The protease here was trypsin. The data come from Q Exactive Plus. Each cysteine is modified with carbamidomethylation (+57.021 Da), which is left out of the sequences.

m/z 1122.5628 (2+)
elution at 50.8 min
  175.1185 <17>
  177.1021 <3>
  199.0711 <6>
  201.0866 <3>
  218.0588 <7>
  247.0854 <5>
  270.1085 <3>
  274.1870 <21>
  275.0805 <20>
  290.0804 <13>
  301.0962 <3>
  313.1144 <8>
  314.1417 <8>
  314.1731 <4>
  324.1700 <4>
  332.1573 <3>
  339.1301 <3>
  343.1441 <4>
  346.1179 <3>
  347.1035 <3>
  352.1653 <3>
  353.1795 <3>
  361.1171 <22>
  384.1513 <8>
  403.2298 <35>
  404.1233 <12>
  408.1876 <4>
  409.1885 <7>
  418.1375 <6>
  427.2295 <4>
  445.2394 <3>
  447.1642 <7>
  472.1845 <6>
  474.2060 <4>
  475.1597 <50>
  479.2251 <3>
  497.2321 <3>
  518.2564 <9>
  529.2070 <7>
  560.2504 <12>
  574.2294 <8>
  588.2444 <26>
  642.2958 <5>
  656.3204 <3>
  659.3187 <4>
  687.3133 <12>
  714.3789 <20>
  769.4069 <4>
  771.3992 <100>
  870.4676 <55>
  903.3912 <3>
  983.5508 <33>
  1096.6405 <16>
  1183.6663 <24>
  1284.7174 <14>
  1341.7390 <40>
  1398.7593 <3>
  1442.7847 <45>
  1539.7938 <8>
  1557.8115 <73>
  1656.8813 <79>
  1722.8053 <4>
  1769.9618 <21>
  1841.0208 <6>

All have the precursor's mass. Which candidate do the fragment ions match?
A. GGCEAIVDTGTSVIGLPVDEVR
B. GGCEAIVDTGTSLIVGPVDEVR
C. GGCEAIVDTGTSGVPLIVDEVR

Chosen: B (GGCEAIVDTGTSLIVGPVDEVR). The counts of b and y ions that match are 20 for A, 22 for B and 19 for C.

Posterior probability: 99%
Fragment annotation: 771.3992 y7; 1656.8813 y16; 1557.8115 y15; 870.4676 y8; 475.1597 b5; 1442.7847 y14; 1341.7390 y13; 403.2298 y3; 983.5508 y9; 588.2444 b6; 1183.6663 y11; 361.1171 int CEA; 274.1870 y2; 1769.9618 y17; 714.3789 y6; 275.0805 b3; 175.1185 y1; 1096.6405 y10; 1284.7174 y12; 290.0804 int CE; 560.2504 a6; 404.1233 b4; 687.3133 b7; 518.2564 y4; 1539.7938 y15-18; 447.1642 a5; 218.0588 int GC; 418.1375 int GCEA; 247.0854 a3; 659.3187 a7; 314.1731 int EAI; 201.0866 int EA; 347.1035 int GCE; 903.3912 b9